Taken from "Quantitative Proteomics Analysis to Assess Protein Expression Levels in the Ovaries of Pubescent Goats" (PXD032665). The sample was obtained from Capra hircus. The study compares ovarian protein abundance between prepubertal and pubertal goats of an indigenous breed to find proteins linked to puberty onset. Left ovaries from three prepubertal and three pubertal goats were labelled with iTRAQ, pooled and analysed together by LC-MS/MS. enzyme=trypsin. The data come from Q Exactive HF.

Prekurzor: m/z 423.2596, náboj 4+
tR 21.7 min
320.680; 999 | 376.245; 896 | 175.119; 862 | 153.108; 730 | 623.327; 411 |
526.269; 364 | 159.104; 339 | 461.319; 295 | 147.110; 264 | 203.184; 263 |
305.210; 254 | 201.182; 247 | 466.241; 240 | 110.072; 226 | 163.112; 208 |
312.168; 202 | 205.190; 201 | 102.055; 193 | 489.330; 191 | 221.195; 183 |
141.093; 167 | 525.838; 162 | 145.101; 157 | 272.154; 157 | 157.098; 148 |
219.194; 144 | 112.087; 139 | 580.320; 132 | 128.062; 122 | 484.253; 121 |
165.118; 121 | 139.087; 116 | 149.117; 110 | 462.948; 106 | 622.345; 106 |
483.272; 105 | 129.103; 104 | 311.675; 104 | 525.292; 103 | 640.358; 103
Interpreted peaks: E immonium at 102.055; R-17 immonium at 112.087; y1 at 175.119; y4(2+) at 272.154; intact tag at 305.210; y5-18(2+) at 311.675; y5-17(2+) at 312.168; y5(2+) at 320.680; b1 at 376.245; b3(2+) at 461.319; int. PPRD at 466.241; b2 at 489.330; y4-18 at 525.292; b4(2+) at 525.838; y4-17 at 526.269; y5-18 at 622.345; y5-17 at 623.327; y5 at 640.358
Match: (itraq8)-ALK(itraq8)EPPRDR, 99%
Mods: an iTRAQ 8-plex tag on the N-terminus and an iTRAQ 8-plex tag on K3
Monoisotopic mass: 1689.0147 Da
Precursor error: -3.2 ppm
Backbone bonds with an ion: 6 of 8